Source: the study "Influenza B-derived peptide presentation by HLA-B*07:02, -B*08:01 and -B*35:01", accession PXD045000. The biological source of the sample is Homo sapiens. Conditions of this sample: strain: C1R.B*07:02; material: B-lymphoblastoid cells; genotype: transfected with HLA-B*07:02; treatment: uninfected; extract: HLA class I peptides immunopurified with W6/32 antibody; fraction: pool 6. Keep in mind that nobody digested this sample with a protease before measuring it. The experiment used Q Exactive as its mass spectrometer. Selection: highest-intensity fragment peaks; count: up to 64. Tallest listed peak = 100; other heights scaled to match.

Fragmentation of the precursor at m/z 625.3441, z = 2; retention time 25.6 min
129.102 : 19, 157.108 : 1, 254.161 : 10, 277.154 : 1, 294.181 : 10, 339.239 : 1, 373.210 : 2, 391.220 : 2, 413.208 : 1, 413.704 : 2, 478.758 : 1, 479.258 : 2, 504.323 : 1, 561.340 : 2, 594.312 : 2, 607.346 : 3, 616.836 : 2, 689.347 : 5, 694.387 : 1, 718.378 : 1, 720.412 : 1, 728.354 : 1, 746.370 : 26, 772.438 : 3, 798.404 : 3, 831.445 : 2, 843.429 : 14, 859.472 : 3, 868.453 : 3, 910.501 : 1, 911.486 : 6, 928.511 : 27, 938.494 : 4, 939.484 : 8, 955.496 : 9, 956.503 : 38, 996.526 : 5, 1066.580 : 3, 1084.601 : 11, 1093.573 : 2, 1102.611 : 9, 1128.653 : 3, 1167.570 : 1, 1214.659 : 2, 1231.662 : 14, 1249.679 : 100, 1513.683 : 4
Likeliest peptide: RPHSPNGPLKF (99%)
Modified residues: none; Theoretical neutral mass: 1248.6727 Da; Precursor error: +0.7 ppm; Cleavages seen: 9 of 10; Species: Homo sapiens; Neutral mass: 1248.674 Da; Stretches of unproven order: P5-N6
Fragment ions: 254.161 b2, 277.154 y2-17, 294.181 y2, 339.239 internal PLK, 373.210 b3-18, 391.220 b3, 413.208 b8-18^2, 413.704 b8-17^2, 478.758 b9^2, 479.258 internal PNGPL, 504.323 y4, 561.340 y5, 616.836 p-17^2, 689.347 b6, 718.378 a7, 728.354 b7-18, 746.370 b7, 772.438 y7, 843.429 b8, 859.472 y8, 928.511 a9, 938.494 b9-18, 939.484 b9-17, 956.503 b9, 996.526 y9, 1084.601 b10, 1093.573 y10, 1249.679 p